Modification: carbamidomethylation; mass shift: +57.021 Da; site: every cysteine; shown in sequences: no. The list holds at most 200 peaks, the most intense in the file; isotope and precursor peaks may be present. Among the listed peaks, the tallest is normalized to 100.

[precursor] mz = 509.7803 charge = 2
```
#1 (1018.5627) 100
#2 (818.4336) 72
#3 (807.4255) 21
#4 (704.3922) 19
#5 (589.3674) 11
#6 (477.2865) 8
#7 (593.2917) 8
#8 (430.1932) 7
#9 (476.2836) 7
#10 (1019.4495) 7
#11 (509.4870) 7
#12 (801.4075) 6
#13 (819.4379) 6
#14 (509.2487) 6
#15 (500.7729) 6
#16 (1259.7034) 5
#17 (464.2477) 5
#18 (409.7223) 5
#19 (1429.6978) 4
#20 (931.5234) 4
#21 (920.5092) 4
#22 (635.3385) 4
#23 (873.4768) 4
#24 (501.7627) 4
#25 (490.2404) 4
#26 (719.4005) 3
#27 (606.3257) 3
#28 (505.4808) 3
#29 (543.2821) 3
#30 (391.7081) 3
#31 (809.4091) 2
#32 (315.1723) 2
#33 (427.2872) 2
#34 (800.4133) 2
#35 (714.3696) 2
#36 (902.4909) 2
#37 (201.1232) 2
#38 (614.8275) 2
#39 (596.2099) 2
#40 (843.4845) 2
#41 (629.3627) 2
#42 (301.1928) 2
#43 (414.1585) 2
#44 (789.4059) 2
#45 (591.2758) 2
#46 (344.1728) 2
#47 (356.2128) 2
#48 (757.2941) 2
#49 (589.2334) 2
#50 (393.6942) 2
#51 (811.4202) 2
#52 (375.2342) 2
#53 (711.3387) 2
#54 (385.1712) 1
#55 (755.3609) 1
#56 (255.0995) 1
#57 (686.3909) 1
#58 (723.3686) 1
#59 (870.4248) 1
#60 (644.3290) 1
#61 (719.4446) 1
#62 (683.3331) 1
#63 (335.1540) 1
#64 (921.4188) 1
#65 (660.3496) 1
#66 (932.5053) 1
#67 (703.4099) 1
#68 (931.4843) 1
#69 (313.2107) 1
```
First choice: SLNDITK(lac)R (75%)
Measured neutral mass: 1017.546 Da
Fragment annotation:
m/z 818.43: y6
m/z 704.39: y5
m/z 589.37: y4
m/z 430.19: b4
m/z 476.28: y3
m/z 801.41: y6-NH3
m/z 819.44: y6 iso1
m/z 500.77: p-H2O 2+
m/z 409.72: y6 2+
m/z 931.52: y7
m/z 543.28: b5
m/z 315.17: b3
m/z 800.41: y6-H2O
m/z 201.12: b2
m/z 375.23: y2
m/z 686.39: y5-H2O
m/z 644.33: b6

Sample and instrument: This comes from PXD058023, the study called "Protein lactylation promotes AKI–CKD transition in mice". The sample is from Mus musculus. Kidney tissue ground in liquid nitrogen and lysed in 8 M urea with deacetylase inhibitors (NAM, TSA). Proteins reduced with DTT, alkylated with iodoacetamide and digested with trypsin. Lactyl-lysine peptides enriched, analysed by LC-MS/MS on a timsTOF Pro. Peptides were produced with trypsin as the protease. Spectra were acquired on timsTOF Pro. The software merged each recognised isotope cluster into one peak at charge 1.